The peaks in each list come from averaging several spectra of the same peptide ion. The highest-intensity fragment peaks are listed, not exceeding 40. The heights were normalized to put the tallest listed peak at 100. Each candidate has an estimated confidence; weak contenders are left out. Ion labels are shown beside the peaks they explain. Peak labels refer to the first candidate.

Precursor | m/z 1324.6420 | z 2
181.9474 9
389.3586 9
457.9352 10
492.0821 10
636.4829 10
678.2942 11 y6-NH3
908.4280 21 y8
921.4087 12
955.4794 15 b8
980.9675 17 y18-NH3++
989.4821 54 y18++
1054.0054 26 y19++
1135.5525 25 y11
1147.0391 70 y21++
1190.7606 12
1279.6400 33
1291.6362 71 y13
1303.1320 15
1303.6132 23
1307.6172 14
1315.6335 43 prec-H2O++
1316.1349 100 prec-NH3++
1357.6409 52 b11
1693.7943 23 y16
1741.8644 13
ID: LLEGEEQRLC(+57.02)EGVGAVNVC(+57.02)VSSSR
Assignment confidence: 90%
Other possibilities: none found
PTMs: carbamidomethylation on C10 and carbamidomethylation on C19; Chemical formula: C107H182N34O40S2; Monoisotopic mass: 2647.2694 Da; Backbone bonds with an ion: 7 of 23

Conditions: The sample derives from Escherichia coli. Frag. method: HCD.